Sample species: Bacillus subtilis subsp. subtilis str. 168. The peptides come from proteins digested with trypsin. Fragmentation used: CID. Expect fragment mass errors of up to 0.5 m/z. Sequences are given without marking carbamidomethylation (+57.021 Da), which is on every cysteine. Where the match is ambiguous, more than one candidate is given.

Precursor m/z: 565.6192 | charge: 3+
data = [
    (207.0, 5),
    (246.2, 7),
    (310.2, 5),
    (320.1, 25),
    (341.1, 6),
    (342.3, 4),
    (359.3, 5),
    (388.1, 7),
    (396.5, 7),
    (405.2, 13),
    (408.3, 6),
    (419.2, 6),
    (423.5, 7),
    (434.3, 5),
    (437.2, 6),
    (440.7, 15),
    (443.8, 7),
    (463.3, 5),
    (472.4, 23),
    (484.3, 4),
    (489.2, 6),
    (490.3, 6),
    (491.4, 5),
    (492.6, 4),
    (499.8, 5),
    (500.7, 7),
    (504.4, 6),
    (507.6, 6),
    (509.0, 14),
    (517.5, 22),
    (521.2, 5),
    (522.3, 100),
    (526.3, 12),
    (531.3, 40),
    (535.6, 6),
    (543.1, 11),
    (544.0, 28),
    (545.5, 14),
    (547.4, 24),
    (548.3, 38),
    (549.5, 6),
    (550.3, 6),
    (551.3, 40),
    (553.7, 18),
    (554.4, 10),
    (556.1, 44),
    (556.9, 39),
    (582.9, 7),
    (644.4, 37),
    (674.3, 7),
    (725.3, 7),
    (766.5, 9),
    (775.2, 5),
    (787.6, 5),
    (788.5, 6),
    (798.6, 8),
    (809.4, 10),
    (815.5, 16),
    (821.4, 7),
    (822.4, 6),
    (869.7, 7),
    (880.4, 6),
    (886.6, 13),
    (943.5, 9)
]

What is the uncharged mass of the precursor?
A neutral mass of 1693.836 Da follows from (m/z − 1.00728) × 3.

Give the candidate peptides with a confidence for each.
AHDENNQAK[+43.0058]IGDIVK 0.90

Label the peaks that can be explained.
246.2: y2; 359.3: y3; 531.3: y5; 644.4: y6; 815.5: y7; 886.6: y8; 443.8: y8²⁺; 809.4: b7; 405.2: b7²⁺; 880.4: b8; 440.7: b8²⁺; 526.3: b9²⁺; 582.9: b10²⁺; 725.3: b13²⁺

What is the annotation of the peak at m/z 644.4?
The signal at m/z 644.4 corresponds to y6, namely the last 6 residues (IGDIVK), charge 1+.

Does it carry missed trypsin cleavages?
There are none.